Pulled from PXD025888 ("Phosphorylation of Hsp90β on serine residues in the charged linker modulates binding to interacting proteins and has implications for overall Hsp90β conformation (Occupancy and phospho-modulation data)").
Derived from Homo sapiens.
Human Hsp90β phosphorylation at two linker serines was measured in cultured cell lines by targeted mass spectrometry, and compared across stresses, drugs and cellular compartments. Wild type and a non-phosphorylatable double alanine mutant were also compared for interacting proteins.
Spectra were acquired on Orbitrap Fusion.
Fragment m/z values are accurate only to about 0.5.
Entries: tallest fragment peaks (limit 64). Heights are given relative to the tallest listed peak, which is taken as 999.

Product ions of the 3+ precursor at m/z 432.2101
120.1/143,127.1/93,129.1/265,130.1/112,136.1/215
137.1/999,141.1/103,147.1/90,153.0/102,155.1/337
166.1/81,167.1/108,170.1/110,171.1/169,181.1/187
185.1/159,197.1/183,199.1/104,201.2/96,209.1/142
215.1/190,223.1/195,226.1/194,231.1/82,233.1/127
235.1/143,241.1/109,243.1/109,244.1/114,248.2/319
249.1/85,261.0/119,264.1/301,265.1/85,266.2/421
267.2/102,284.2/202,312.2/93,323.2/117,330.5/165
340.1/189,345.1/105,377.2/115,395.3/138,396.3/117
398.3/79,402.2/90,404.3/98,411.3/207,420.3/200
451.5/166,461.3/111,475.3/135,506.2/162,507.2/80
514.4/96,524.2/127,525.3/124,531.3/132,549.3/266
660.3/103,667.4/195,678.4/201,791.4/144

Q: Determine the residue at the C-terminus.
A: Lysine (K).

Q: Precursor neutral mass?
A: 1293.608 Da. Working: subtract the proton mass 1.00728 from the m/z, then multiply by 3.

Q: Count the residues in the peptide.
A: 10 residues.

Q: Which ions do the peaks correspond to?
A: 137.1 (y1-H2O), 155.1 (y1), 226.1 (b2-H2O), 244.1 (b2), 266.2 (y2-H2O), 284.2 (y2), 402.2 (y3-H2O), 420.3 (y3), 506.2 (b8^2+), 531.3 (y4-H2O), 549.3 (y4), 678.4 (y5), 791.4 (y6)

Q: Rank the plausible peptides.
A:
#1 ENMELEEK(+8)EK(+8) | 99%

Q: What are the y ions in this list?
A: y1, y2, y3, y4, y5 and y6.